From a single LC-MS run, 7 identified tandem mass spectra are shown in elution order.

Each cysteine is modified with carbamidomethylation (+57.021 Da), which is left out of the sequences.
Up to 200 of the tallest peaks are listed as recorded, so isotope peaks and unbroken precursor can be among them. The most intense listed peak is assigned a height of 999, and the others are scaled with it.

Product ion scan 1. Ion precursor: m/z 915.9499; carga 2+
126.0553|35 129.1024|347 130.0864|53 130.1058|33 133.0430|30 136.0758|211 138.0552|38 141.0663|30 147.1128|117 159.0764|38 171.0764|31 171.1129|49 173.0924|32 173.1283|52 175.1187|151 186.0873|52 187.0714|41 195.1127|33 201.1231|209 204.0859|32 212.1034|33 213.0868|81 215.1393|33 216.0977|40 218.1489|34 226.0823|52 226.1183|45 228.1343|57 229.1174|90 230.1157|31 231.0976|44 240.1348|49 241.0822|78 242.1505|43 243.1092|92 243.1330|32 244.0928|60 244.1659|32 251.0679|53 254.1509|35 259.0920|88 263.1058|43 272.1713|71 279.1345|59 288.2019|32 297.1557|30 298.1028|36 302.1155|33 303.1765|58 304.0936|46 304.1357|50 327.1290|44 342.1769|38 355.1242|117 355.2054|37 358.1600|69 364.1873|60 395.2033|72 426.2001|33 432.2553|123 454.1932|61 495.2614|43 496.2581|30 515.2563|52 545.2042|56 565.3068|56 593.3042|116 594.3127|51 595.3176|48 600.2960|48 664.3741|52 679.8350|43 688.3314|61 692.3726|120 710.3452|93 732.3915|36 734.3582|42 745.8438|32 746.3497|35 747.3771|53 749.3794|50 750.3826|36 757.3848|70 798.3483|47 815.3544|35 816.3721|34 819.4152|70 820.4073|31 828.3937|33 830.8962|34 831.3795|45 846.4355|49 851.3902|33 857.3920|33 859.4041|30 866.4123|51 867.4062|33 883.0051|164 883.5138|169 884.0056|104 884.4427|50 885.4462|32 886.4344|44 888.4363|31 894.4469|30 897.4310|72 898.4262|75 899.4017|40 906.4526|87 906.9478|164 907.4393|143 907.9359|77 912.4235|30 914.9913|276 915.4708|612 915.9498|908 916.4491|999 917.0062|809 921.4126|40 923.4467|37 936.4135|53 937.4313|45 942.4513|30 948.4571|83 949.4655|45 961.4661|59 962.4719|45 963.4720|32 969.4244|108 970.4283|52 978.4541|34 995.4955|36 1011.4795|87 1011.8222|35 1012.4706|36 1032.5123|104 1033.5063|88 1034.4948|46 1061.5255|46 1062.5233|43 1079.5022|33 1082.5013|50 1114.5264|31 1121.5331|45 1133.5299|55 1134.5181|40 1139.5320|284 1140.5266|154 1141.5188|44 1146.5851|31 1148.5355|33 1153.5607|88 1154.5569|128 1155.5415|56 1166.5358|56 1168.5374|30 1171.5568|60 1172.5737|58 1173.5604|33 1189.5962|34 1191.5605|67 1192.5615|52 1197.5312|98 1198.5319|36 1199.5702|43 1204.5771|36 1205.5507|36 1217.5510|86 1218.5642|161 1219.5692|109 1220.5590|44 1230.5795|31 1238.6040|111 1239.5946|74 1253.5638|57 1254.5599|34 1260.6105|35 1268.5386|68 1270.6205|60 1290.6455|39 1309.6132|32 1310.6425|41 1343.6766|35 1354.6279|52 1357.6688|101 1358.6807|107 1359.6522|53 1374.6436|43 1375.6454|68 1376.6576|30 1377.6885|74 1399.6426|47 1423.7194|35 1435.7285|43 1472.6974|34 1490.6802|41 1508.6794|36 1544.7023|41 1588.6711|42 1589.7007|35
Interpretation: VAGIDHVGLGSDYDGVTR
Assignment confidence: almost certain, 99%
Not ruled out: n/a
Molecular formula: C78H123N23O28
Precursor mass error: -3.0 ppm
Matched intensity: 29%
Measured neutral mass: 1829.885 Da
Peaks accounted for:
precursor(2+) isotope	916.45
precursor(2+)	915.95
y11	1139.53
immonium Y	136.08
precursor-H2O(2+)	906.95
y11 isotope	1140.53
y1	175.12
y4	432.26
b7	692.37
b6	593.30
y12	1238.60
y9	969.42
y6	710.35
y13	1375.65
y13(2+)	688.33
b3	228.13
a6	565.31
y9 isotope	970.43
a7	664.37
b6 isotope	594.31
y17(2+)	866.41
y10	1082.50
b2	171.11
b14	1399.64
y11-H2O	1121.53
internal-AGI	242.15
y14	1490.68
y14(2+) isotope	746.35
y16(2+)	830.90
y14(2+)	745.84
y13 isotope	1376.66

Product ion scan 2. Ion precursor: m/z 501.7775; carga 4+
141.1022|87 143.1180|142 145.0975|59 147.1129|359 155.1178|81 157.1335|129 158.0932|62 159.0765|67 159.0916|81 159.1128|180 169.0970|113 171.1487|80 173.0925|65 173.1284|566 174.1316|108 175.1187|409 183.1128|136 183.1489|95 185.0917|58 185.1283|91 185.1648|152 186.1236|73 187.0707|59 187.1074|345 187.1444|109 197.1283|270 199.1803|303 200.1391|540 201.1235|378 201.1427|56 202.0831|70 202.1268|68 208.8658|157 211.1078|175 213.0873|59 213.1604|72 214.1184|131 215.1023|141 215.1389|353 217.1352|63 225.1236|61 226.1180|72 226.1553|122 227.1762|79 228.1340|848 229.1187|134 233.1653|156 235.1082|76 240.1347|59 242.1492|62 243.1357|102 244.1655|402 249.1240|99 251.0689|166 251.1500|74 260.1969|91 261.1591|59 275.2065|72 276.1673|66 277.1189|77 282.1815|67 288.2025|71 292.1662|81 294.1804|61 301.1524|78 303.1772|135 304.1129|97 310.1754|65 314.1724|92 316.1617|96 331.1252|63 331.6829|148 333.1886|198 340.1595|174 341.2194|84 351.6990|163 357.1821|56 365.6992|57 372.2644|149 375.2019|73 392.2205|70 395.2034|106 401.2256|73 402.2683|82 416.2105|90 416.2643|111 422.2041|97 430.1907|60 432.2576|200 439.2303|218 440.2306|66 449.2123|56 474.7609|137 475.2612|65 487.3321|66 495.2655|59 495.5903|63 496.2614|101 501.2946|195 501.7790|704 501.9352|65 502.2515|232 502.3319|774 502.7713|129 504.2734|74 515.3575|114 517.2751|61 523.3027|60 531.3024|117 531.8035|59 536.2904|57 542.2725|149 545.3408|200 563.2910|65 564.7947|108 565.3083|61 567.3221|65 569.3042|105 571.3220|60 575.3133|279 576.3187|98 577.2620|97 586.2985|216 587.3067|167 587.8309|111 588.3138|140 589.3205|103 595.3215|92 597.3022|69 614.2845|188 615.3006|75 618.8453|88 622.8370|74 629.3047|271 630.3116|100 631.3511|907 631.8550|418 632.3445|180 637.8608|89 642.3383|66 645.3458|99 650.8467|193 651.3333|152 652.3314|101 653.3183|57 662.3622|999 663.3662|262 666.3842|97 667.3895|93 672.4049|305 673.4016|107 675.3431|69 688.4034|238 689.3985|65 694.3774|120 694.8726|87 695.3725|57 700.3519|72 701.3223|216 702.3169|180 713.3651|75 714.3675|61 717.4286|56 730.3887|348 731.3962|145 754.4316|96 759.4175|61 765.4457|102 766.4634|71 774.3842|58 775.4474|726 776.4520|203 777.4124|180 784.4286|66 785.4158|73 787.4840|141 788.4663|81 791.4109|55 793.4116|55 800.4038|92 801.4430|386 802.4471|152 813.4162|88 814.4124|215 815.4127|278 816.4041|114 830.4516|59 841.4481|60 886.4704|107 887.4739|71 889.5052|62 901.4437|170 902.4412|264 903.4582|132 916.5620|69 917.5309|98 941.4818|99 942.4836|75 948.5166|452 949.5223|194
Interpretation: YKPAGNVVNLFESNVKPK
Assignment confidence: highly likely, 90%
Not ruled out: n/a
Molecular formula: C92H146N24O26
Precursor mass error: -1.6 ppm
Matched intensity: 16%
Measured neutral mass: 2003.081 Da
Peaks accounted for:
precursor(4+)	501.78
y8	948.52
y2	244.17
y7	801.44
y1	147.11
b7	730.39
y6	672.40
y8 isotope	949.52
y7 isotope	802.45
y3	372.26
b7 isotope	731.40
y8(2+)	474.76
y2-H2O	226.16
y9(2+)	531.30
b6(2+)	316.16
y11(2+)	637.86
b2	292.17
b7-NH3	713.37
y7(2+)	401.23
y7-H2O(2+)	392.22
y8(2+) isotope	475.26
b5	517.28
b7-NH3 isotope	714.37
y9(2+) isotope	531.80
b7(2+)	365.70
b7-NH3(2+)	357.18
Looks chimeric with: EISTRPFQLVTGR/3 at m/z 501.95, with y1 175.12, b2 243.14, y3 333.19, y4 432.26, y5 545.34, y6 673.40

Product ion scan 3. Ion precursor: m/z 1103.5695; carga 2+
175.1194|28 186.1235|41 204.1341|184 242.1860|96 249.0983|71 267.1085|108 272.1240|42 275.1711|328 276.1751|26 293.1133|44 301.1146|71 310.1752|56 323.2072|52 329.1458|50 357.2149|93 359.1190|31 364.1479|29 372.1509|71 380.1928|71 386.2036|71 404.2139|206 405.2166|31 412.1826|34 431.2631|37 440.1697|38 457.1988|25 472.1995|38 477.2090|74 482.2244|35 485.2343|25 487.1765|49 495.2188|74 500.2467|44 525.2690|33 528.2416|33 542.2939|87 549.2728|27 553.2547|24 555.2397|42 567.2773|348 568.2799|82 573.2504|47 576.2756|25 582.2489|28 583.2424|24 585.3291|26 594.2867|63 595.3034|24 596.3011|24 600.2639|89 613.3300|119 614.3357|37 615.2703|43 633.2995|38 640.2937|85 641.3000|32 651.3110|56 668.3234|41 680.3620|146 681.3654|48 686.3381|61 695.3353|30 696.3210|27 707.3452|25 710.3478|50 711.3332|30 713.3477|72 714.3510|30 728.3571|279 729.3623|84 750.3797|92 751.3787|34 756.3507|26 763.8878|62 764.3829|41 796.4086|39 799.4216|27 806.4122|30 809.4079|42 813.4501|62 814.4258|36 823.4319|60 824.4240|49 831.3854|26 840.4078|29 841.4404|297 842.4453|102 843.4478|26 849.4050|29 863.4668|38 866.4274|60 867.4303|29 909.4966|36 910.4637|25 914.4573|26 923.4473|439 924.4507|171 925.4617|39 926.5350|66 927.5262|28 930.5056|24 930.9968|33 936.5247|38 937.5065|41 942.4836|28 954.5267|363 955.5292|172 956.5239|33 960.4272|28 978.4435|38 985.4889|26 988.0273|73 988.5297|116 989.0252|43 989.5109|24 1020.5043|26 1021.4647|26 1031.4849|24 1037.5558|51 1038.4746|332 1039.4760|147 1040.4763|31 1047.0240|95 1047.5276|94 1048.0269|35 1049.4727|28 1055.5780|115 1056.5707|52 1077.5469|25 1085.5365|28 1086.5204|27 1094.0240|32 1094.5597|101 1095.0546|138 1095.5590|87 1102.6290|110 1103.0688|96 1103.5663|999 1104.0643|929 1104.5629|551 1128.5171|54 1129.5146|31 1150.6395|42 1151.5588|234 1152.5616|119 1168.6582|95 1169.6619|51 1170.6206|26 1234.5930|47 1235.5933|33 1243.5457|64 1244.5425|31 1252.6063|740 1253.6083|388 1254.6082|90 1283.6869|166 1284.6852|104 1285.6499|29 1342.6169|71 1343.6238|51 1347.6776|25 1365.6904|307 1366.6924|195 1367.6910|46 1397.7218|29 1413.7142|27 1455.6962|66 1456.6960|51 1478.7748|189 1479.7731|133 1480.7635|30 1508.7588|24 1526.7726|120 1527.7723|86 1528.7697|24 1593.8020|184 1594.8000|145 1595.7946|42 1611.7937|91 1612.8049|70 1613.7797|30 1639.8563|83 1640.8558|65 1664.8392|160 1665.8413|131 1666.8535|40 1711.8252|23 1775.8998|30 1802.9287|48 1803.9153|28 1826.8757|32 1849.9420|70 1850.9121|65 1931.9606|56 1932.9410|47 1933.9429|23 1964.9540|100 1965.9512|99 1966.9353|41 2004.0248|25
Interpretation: IKDGQADLITLDGGEIYEAGK
Assignment confidence: almost certain, 99%
Not ruled out: n/a
Molecular formula: C96H156N24O35
Precursor mass error: +3.6 ppm
Matched intensity: 74%
Measured neutral mass: 2205.124 Da
Peaks accounted for:
precursor(2+)	1103.57
precursor(2+) isotope	1104.06
y12	1252.61
precursor(2+) 2nd isotope	1104.56
y9	923.45
y12 isotope	1253.61
b9	954.53
y5	567.28
y10	1038.47
y3	275.17
y13	1365.69
b8	841.44
b7	728.36
y11	1151.56
y4	404.21
y13 isotope	1366.69
y14	1478.77
y2	204.13
y15	1593.80
b9 isotope	955.53
y9 isotope	924.45
b12	1283.69
y16	1664.84
y10 isotope	1039.48
y6	680.36
y15 isotope	1594.80
precursor-H2O(2+) isotope	1095.05
y14 isotope	1479.77
y16 isotope	1665.84
b15	1526.77
b6	613.33
y11 isotope	1152.56
b10	1055.58
b12 isotope	1284.69
b8 isotope	842.45
precursor-H2O(2+)	1094.56
y19	1964.95
y19 isotope	1965.95
b2	242.19
y20(2+)	1047.02
b11	1168.66
y20(2+) isotope	1047.53
b3	357.21
y12 2nd isotope	1254.61
precursor-H2O(2+) 2nd isotope	1095.56
b5	542.29
b15 isotope	1527.77
b7 isotope	729.36
b16	1639.86
y5 isotope	568.28
internal-DGQ	301.11
y4-H2O	386.20
internal-DGQA	372.15
a9	926.54
b16 isotope	1640.86
b15(2+)	763.89
a8	813.45
b8-H2O	823.43
y8	866.43
b18	1931.96
b11 isotope	1169.66
b10-H2O	1037.56
b7-H2O	710.35
b17	1802.93
y6 isotope	681.37
y12-H2O	1234.59
y13 2nd isotope	1367.69
internal-YE	293.11
y7	809.41
y15 2nd isotope	1595.79
b11-H2O	1150.64
b15(2+) isotope	764.38
b9-NH3	937.51
y2-H2O	186.12
y16 2nd isotope	1666.85
y9 2nd isotope	925.46
b9-H2O	936.52
b6 isotope	614.34
y20(2+) 2nd isotope	1048.03
y12-H2O isotope	1235.59
b5-NH3	525.27
y4 isotope	405.22
internal-DGGE	359.12
y10 2nd isotope	1040.48
b7-NH3	711.33
y8-NH3	849.41
y8 isotope	867.43
b14	1397.72
internal-YEA	364.15
y5-H2O	549.27
y3 isotope	276.18
b8 2nd isotope	843.45
y13-H2O	1347.68
b6-NH3	596.30
b15-H2O	1508.76
b15 2nd isotope	1528.77

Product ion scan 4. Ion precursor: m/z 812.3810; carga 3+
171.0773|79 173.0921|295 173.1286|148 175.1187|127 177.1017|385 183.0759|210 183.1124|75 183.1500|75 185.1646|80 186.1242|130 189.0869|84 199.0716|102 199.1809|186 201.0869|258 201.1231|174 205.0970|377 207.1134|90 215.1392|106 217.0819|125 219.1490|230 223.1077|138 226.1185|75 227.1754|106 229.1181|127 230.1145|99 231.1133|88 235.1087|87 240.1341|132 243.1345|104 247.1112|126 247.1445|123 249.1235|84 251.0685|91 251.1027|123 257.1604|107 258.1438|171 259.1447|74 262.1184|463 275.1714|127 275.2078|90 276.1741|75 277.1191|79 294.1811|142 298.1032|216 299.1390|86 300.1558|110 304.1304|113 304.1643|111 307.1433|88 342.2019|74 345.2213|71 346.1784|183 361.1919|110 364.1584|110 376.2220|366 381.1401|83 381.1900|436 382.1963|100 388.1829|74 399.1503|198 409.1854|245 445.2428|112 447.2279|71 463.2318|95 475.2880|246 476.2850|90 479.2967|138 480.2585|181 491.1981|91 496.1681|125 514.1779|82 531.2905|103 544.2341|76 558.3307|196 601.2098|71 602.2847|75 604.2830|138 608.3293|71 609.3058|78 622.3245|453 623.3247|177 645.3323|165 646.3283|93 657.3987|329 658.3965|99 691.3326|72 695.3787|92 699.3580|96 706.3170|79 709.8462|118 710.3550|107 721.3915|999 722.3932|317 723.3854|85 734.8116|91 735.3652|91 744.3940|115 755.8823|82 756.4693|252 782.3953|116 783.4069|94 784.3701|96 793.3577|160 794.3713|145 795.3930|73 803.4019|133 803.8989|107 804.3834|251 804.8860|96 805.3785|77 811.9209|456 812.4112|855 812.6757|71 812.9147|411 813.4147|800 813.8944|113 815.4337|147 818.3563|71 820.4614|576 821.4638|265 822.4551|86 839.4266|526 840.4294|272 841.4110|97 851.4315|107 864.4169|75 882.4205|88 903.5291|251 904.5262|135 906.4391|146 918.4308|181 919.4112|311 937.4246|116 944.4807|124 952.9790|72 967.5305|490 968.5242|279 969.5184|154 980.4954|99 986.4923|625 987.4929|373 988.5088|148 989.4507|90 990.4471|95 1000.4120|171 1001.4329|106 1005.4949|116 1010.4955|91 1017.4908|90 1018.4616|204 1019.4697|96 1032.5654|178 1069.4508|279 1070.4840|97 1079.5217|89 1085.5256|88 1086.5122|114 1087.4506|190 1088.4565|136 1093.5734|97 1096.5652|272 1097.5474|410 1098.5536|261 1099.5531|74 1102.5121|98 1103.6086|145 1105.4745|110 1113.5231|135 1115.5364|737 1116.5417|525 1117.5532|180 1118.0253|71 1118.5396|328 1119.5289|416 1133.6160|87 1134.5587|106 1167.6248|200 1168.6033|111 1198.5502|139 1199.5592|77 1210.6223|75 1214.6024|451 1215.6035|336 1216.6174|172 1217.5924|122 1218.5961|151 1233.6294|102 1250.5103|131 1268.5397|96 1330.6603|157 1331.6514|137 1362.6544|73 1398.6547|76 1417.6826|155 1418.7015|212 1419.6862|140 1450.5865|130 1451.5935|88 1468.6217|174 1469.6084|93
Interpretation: EADTDSDGKVSYAEFVVM(+15.99)VTQK
Assignment confidence: almost certain, 99%
Not ruled out: n/a
Molecular formula: C104H163N25O40S
Precursor mass error: +0.1 ppm
Matched intensity: 26%
Measured neutral mass: 2434.121 Da
Peaks accounted for:
y6	721.39
y7	820.46
y8	967.53
y5	622.32
y3	376.22
y6 isotope	722.39
a2	173.09
y9	1096.57
y7 isotope	821.46
b2	201.09
y8-CH4SO	903.53
y4	475.29
b3-H2O	298.10
b2-H2O	183.08
y10	1167.62
b4-H2O	399.15
b11-H2O	1087.45
internal-VVM(+15.99)	346.18
y5 isotope	623.32
b14	1468.62
b10-H2O	1000.41
y2-NH3	258.14
y11	1330.66
y12	1417.68
y10-CH4SO	1103.61
b11-H2O isotope	1088.46
y8-CH4SO isotope	904.53
b12-H2O	1250.51
b14-H2O	1450.59
y2	275.17
b11	1105.47
y15(2+)	851.43
y2-H2O	257.16
b12	1268.54
b14(2+)	734.81
b14-H2O isotope	1451.59
b5-H2O	514.18
b11-H2O(2+)	544.23
y2-NH3 isotope	259.14
internal-SDGK	388.18
internal-AEFV	447.23
b6-H2O	601.21
y20(2+)	1118.03

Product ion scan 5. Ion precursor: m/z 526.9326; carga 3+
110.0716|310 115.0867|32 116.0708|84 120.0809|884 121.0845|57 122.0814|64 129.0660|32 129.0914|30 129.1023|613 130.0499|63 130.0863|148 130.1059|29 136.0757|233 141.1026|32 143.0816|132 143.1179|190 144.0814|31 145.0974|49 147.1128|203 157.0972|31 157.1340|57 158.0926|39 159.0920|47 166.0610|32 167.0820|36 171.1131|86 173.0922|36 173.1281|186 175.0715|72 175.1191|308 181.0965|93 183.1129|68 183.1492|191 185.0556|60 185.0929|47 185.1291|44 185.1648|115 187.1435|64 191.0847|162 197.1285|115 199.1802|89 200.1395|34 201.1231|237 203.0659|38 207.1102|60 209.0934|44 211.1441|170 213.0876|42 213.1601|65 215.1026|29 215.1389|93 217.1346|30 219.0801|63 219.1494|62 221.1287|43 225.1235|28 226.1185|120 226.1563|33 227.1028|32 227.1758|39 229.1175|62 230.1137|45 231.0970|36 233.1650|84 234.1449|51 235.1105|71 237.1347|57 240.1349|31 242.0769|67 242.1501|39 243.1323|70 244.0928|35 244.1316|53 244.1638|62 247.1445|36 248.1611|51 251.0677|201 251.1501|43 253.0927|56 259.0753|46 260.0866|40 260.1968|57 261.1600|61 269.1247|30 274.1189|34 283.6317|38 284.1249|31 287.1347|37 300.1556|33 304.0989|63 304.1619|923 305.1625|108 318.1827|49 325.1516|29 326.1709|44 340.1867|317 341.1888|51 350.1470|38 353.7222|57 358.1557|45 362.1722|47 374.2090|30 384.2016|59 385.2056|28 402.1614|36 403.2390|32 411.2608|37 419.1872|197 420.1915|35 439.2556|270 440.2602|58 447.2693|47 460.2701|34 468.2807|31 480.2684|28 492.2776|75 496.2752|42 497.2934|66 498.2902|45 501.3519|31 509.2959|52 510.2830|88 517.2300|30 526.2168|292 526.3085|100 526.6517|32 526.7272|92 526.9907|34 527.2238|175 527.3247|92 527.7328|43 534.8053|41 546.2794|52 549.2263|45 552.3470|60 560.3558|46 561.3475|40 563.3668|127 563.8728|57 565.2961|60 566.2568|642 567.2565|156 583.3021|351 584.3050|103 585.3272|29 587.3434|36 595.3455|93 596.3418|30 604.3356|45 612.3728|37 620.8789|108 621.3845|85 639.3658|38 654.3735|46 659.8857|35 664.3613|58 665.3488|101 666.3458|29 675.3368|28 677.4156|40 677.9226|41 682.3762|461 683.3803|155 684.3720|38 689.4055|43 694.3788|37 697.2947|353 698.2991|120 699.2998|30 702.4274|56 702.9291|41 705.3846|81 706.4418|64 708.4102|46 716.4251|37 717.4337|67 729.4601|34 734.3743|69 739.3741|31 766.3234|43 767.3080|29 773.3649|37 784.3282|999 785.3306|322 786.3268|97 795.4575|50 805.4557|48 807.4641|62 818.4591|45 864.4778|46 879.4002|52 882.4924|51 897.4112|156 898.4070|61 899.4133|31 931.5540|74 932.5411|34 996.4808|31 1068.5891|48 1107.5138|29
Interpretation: DKPLEVLSMFDER
Assignment confidence: almost certain, 98%
Not ruled out: n/a
Molecular formula: C69H111N17O23S
Precursor mass error: +0.0 ppm
Matched intensity: 52%
Measured neutral mass: 1577.776 Da
Peaks accounted for:
y6	784.33
y2	304.16
immonium F	120.08
y4	566.26
b6	682.38
y5	697.29
b5	583.30
y6 isotope	785.33
internal-PLE	340.19
y1	175.12
internal-PLEV	439.26
internal-LS	201.12
y3	419.19
internal-PL-CO	183.15
internal-LS-CO	173.13
internal-PL	211.14
internal-SM-CO	191.08
y4 isotope	567.26
y7	897.41
b6 isotope	683.38
b2-H2O	226.12
y5 isotope	698.30
internal-VL-CO	185.16
y2 isotope	305.16
b5 isotope	584.31
b6-NH3	665.35
y6 2nd isotope	786.33
internal-LE-CO	215.14
internal-LE	243.13
internal-LS-H2O	183.11
internal-VL	213.16
internal-SM	219.08
internal-EV	229.12
y7 isotope	898.41
b5-H2O	565.30
internal-PLEV isotope	440.26
b6-H2O	664.36
immonium F isotope	121.08
b2	244.13
y7-H2O	879.40
internal-PLE isotope	341.19
b8	882.49
b7	795.46
b8-H2O	864.48
y4-NH3	549.23
y6-H2O	766.32
y1-NH3	158.09
y4(2+)	283.63
internal-PLEVLS	639.37
y2-NH3	287.13
y3-NH3	402.16
y3 isotope	420.19
internal-KP	226.16
b2-NH3	227.10
internal-KPLE	468.28
y7 2nd isotope	899.41
y8	996.48
y5 2nd isotope	699.30
y9-H2O	1107.51
y6-NH3	767.31
internal-LE-H2O	225.12

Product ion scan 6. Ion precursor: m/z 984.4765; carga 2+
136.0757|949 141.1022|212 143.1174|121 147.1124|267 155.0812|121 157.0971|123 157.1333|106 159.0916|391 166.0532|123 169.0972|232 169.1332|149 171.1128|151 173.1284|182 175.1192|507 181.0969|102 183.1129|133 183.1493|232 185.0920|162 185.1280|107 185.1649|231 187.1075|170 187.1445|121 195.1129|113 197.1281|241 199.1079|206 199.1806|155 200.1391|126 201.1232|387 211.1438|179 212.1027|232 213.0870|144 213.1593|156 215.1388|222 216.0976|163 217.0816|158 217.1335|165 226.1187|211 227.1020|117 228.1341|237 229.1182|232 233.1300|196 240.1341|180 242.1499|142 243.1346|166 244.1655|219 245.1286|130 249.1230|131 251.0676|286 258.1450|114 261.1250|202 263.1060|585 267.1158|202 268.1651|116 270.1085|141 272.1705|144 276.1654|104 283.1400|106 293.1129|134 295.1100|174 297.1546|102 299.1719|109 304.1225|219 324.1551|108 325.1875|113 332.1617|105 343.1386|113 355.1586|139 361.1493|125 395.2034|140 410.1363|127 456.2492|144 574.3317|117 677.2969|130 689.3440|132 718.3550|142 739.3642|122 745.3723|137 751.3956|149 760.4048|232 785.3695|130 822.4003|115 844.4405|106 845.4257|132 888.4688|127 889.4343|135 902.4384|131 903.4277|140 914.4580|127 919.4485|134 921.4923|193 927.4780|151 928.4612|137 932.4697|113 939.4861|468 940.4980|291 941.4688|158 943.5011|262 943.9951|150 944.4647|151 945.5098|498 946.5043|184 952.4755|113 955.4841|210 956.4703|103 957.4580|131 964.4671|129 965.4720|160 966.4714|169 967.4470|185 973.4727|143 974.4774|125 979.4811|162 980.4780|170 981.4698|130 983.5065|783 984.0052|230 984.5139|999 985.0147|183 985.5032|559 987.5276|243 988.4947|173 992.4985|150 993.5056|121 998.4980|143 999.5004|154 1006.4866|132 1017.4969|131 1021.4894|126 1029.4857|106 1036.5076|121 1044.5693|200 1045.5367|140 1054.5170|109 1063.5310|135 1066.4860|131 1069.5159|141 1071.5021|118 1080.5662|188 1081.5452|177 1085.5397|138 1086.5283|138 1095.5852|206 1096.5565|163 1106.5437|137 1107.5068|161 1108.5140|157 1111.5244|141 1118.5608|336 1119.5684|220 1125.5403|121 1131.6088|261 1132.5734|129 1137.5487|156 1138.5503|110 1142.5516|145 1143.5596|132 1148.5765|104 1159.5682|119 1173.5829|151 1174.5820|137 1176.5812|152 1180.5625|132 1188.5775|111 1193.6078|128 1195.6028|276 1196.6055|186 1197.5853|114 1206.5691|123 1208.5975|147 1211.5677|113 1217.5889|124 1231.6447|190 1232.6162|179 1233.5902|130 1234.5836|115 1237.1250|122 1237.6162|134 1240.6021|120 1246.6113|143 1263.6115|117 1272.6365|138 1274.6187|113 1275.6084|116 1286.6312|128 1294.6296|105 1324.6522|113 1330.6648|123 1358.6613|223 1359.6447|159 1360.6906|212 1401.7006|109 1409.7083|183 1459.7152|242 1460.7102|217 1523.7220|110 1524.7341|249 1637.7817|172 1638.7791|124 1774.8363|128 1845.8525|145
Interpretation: EVTDYEIMNLADALQSR
Assignment confidence: highly likely, 90%
Not ruled out: n/a
Molecular formula: C83H134N22O31S
Precursor mass error: +4.0 ppm
Matched intensity: 11%
Measured neutral mass: 1966.938 Da
Peaks accounted for:
immonium Y	136.08
y1	175.12
a2	201.12
y10	1118.56
y9	987.53
b2	229.12
y7	760.40
y10 isotope	1119.57
y12	1360.69
y11	1231.64
y2-NH3	245.13
y5	574.33

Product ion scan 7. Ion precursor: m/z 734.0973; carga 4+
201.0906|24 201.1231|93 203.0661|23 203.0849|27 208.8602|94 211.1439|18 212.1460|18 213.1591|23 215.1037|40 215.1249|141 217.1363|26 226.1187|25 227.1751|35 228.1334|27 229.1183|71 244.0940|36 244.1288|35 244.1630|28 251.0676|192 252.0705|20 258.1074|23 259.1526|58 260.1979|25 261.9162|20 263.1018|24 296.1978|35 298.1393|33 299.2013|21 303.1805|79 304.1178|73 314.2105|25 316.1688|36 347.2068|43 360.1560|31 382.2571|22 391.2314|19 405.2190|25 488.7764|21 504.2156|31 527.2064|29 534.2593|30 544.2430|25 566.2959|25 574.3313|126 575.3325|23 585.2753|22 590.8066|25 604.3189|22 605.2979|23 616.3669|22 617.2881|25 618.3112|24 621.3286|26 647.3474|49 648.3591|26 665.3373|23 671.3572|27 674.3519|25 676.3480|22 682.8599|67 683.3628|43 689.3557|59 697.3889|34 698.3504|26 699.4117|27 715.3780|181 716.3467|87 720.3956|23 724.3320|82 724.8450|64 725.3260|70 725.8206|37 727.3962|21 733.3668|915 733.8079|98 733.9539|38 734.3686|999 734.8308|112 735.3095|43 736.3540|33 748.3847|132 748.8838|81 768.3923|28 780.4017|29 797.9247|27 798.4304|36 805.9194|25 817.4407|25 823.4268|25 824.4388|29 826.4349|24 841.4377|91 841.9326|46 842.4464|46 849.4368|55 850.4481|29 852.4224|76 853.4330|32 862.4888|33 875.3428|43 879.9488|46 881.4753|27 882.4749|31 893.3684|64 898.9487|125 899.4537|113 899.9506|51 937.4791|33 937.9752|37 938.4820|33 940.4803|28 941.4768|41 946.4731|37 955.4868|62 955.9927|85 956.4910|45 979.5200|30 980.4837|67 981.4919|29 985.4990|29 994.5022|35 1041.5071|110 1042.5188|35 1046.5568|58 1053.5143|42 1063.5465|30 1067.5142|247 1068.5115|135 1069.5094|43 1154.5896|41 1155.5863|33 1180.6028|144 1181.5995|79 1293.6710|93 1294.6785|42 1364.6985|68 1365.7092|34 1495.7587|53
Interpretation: SVGADNYDAMLDSVMALISQYDVGRDK
Assignment confidence: almost certain, 99%
Not ruled out: n/a
Molecular formula: C124H197N33O45S2
Precursor mass error: +0.6 ppm
Matched intensity: 34%
Measured neutral mass: 2932.360 Da
Peaks accounted for:
y9	1067.51
y10	1180.60
y9 isotope	1068.51
y13(2+)	748.38
y5	574.33
y16(2+)	898.95
y16(2+) isotope	899.45
y11	1293.67
y15(2+)	841.44
y17(2+) isotope	955.99
y13(2+) isotope	748.88
y10 isotope	1181.60
y7	852.42
y12	1364.70
y8	980.48
y12(2+)	682.86
b9	893.37
y17(2+)	955.49
y6	689.36
y13	1495.76
y16(2+) 2nd isotope	899.95
y11(2+)	647.35
y15(2+) isotope	841.93
y17(2+) 2nd isotope	956.49
y12(2+) isotope	683.36
b9-H2O	875.34
y9 2nd isotope	1069.51
y11 isotope	1294.68
y17-H2O(2+)	946.47
internal-GAD	244.09
internal-AML	316.17
y14(2+) isotope	798.43
b3	244.13
internal-LIS-H2O	296.20
y12 isotope	1365.71
y7 isotope	853.43
y9(2+)	534.26
y8 isotope	981.49
b6-NH3	527.21
y6-H2O	671.36
y14(2+)	797.92
internal-VGA	228.13
y12-NH3(2+)	674.35
b6	544.24
b3-H2O	226.12
internal-LIS	314.21
y10(2+)	590.81
y5 isotope	575.33

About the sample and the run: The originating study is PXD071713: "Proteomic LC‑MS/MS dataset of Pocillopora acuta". This sample is of Pocillopora acuta origin. Sample conditions: material: whole larvae (pool of 10); time: planula larva. Digestion of the proteins employed trypsin. Instrument and fragmentation method: Q Exactive HF, HCD.